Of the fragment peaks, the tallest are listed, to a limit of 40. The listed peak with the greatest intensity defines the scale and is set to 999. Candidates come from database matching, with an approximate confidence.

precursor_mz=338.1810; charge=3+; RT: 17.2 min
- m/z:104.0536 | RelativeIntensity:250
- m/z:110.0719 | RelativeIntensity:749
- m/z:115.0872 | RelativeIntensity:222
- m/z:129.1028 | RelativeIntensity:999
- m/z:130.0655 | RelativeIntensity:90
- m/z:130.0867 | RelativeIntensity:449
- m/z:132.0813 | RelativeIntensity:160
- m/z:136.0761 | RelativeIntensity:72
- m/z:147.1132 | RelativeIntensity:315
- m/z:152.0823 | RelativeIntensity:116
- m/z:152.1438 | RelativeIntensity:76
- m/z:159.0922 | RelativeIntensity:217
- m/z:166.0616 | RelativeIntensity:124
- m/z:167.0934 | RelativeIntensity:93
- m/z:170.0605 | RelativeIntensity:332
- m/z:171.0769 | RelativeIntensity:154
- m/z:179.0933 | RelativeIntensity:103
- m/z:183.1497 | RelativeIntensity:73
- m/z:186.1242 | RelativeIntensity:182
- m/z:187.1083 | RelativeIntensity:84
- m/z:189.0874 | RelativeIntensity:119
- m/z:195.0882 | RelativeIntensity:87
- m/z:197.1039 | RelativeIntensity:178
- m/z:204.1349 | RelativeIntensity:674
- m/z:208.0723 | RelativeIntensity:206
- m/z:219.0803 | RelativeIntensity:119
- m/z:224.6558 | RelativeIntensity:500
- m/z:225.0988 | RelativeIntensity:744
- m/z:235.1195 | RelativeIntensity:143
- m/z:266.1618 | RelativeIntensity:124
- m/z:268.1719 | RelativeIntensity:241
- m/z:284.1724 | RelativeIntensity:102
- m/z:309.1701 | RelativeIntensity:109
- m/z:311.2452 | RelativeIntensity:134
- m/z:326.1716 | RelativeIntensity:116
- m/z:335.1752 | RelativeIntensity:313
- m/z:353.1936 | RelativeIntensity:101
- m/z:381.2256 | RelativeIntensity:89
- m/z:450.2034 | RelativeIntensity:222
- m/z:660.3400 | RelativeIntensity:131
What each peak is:
mz,ion
147.11,y1
204.13,y2
335.18,y3
450.20,y4
660.34,y6
309.17,y8 3+
225.10,b2
353.19,b3
129.10,y1-H2O
130.09,y1-NH3
186.12,y2-H2O
187.11,y2-NH3
197.10,a2
266.16,int(HK)
326.17,int(PLD)
104.05,Imm-M
110.07,Imm-H
Proposed sequence: SHKPLDMGK 0.99
Formula: C43H73N13O13S; Theoretical neutral mass: 1011.5172 Da; Precursor error: +4.0 ppm; Bonds covered: 7 of 8; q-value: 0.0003; Protein match: C4a anaphylatoxin (LOC100059239, A0A9L0R7H5); Residues: 615-623; Protein's organism: Equus caballus; Order taken from the database: P4-L5

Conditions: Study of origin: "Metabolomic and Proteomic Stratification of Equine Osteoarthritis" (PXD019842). The sample analysed here came from Equus caballus. Sample details: material: synovial fluid; extract: native (no depletion). Proteolysis was carried out with trypsin. These spectra were measured on Q Exactive.